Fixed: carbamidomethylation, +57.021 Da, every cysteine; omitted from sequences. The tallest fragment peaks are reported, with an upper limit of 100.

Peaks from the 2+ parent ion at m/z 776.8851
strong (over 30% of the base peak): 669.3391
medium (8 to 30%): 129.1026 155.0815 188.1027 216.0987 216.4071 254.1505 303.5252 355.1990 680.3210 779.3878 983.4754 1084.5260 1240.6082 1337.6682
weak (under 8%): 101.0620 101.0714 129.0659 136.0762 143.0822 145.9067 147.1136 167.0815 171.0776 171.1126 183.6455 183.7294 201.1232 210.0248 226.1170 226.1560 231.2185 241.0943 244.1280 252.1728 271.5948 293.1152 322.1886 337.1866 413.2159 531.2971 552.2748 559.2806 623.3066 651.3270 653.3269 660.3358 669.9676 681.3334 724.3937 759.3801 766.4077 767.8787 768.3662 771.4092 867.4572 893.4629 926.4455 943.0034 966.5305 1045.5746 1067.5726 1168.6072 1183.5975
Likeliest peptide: NTPGVTGFVGSTGSGSK
Posterior probability: 0.99
Alternative assignments: none
Theoretical neutral mass: 1551.7529 Da
Bonds covered: 10 of 16
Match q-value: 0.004
Observed mass: 1551.756 Da
Peak annotations: 147.1136 y1, 623.3066 y7, 680.3210 y8, 779.3878 y9, 926.4455 y10, 983.4754 y11, 1084.5260 y12, 1183.5975 y13, 1240.6082 y14, 1337.6682 y15, 669.3391 y15++, 216.0987 b2, 129.1026 y1-H2O, 660.3358 y15-H2O++, 552.2748 b6-H2O, 188.1027 a2, 767.8787 prec-H2O++, 768.3662 prec-NH3++, 155.0815 int PG, 201.1232 int VT, 226.1170 int VGS-H2O, 244.1280 int VGS, 254.1505 int PGV, 355.1990 int TPGV

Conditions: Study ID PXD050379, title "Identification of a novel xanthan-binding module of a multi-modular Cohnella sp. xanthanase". The sample analysed here came from Cohnella sp. The sample: strain: 56 VKM B-36720; genome: JAZDQE000000000; material: culture supernatant (secretome); extract: in-gel tryptic digest. Proteins were subjected to digestion with trypsin. Mass spectrometer: Q Exactive HF. Fragmentation method: HCD.